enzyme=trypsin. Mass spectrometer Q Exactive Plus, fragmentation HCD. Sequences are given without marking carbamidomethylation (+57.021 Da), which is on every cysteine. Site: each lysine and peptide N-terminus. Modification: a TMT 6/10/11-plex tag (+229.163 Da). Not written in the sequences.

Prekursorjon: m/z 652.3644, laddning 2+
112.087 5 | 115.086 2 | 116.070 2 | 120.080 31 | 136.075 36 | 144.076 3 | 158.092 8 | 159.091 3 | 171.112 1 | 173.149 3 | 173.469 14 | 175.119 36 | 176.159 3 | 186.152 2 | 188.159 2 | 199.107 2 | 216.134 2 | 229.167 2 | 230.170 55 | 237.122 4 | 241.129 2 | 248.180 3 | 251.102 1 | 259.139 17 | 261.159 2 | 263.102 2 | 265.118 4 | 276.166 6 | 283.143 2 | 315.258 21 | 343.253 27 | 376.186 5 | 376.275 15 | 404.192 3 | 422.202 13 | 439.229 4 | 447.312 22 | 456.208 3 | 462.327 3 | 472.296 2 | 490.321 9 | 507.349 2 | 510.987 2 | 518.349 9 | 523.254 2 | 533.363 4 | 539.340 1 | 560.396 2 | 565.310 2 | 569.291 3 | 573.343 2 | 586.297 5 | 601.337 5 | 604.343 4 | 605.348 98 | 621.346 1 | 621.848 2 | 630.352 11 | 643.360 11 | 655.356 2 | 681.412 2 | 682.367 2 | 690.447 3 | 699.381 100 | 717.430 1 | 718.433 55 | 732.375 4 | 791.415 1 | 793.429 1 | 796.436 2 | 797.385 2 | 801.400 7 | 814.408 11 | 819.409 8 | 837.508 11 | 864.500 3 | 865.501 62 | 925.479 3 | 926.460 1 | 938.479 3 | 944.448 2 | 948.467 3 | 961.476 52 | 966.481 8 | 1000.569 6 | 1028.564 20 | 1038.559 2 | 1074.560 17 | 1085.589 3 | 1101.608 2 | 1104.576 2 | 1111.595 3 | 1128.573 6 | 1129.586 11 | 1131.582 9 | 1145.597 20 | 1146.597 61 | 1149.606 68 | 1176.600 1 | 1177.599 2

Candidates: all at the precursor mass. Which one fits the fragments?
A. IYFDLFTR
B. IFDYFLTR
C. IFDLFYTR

Candidate C.

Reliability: very strong, 99%
Explained peaks:
  699.381 y5
  605.348 b3
  865.501 b5
  230.170 cleaved tag
  718.433 b4
  961.476 y7
  136.075 imm(Y)
  175.119 y1
  120.080 imm(F)
  343.253 b1
  315.258 a1
  1028.564 b6
  259.139 y2-NH3
  422.202 y3-NH3
  837.508 a5
  814.408 y6
  643.360 parent-H2O²⁺
  490.321 b2
  158.092 y1-NH3
  1000.569 a6
  276.166 y2
  586.297 y4
  376.186 int FDL
  112.087 imm(R-NH3)
  265.118 int YT
  439.229 y3
  237.122 int YT-CO
  462.327 a2
  1111.595 b7-H2O
  944.448 y7-NH3
  263.102 int FD
  261.159 int LF
  797.385 y6-NH3
  523.254 int FDLF